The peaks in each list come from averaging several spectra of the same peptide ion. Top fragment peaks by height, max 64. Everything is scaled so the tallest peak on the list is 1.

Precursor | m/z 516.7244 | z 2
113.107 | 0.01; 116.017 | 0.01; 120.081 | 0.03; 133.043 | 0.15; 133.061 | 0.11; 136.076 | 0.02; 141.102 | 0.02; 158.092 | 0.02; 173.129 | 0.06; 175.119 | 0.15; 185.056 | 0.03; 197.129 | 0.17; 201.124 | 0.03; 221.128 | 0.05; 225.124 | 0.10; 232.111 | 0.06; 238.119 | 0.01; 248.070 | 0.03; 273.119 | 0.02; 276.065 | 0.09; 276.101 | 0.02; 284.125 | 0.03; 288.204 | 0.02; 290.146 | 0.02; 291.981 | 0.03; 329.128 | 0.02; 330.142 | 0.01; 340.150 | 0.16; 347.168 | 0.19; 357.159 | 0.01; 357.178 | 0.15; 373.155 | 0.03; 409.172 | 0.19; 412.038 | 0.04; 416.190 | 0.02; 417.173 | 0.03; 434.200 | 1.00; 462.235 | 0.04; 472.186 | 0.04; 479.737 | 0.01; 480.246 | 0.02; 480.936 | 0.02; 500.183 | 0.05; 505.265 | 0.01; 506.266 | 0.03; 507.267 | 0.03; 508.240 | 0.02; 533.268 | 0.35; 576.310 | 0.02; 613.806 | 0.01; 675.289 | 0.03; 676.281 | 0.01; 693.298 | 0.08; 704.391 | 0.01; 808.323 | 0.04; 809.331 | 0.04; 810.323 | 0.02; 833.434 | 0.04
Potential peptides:
1. Q(-17.03)LDC(+57.02)VSGDR: secure
Elemental formula: C40H65N13O17S; Cleavages seen: 7 of 8; Taxon: Homo sapiens; Order not shown by the fragments: Q1-L2
Assigned peaks: Imm-C(cam) at 133.043, y1-NH3+ at 158.092, y1+ at 175.119, a2+ at 197.129, b2+ at 225.124, int. DC(+57.02)-CO at 248.070, y2-NH3+ at 273.119, int. DC(+57.02) at 276.065, y2+ at 290.146, y3-NH3+ at 330.142, b3+ at 340.150, y3+ at 347.168, y4-H2O+ at 416.190, y4-NH3+ at 417.173, y4+ at 434.200, a4+ at 472.186, b4+ at 500.183, y5+ at 533.268, y6-H2O+ at 675.289, y6-H2O+ iso1 at 676.281, y6+ at 693.298, y7+ at 808.323

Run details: The sample was taken from Homo sapiens. Fragmentation type: HCD.